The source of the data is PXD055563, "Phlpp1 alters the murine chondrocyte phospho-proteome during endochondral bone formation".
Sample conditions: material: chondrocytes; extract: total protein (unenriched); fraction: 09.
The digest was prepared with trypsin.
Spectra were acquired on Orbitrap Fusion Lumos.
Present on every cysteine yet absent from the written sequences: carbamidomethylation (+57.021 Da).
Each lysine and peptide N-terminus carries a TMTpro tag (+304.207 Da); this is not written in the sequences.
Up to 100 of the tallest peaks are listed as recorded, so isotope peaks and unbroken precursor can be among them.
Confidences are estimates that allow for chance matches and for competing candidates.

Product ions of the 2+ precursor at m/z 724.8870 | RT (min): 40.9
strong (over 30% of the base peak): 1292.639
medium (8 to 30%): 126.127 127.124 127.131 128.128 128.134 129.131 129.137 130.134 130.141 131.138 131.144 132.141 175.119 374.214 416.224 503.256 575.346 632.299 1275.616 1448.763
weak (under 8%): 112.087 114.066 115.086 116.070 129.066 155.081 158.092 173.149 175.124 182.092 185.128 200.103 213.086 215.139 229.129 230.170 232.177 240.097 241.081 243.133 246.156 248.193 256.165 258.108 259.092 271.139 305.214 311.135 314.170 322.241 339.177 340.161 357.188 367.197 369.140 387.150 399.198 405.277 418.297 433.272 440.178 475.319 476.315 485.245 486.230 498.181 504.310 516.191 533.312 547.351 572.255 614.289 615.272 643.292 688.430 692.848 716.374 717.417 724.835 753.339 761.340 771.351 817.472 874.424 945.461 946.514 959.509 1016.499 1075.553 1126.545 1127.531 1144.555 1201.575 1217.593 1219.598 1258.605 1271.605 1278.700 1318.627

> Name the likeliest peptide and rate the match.
QAALEEEQAR, 0.99

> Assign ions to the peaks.
| m/z | ion |
|---|---|
| 175.119 | y1 |
| 246.156 | y2 |
| 374.214 | y3 |
| 503.256 | y4 |
| 632.299 | y5 |
| 761.340 | y6 |
| 874.424 | y7 |
| 945.461 | y8 |
| 1016.499 | y9 |
| 433.272 | b1 |
| 504.310 | b2 |
| 575.346 | b3 |
| 688.430 | b4 |
| 817.472 | b5 |
| 946.514 | b6 |
| 1075.553 | b7 |
| 158.092 | y1-NH3 |
| 229.129 | y2-NH3 |
| 357.188 | y3-NH3 |
| 485.245 | y4-H2O |
| 486.230 | y4-NH3 |
| 614.289 | y5-H2O |
| 615.272 | y5-NH3 |
| 405.277 | a1 |
| 476.315 | a2 |
| 547.351 | a3 |
| 716.374 | parent-NH3(2+) |
| 1448.763 | parent |
| 256.165 | internal-AAL |
| 314.170 | internal-ALE |
| 369.140 | internal-EEQ-H2O |
| 387.150 | internal-EEQ |
| 516.191 | internal-EEEQ |
| 112.087 | R-NH3 immonium |
| 305.214 | whole tag |
| 126.127 | tag reporter |
| 127.124 | tag reporter |
| 127.131 | tag reporter |
| 128.128 | tag reporter |
| 128.134 | tag reporter |
| 129.131 | tag reporter |
| 129.137 | tag reporter |
| 130.134 | tag reporter |
| 130.141 | tag reporter |
| 131.138 | tag reporter |
| 131.144 | tag reporter |
| 132.141 | tag reporter |

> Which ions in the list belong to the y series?
y1, y2, y3, y4, y5, y6, y7, y8 and y9.

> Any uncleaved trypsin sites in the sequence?
No site was missed.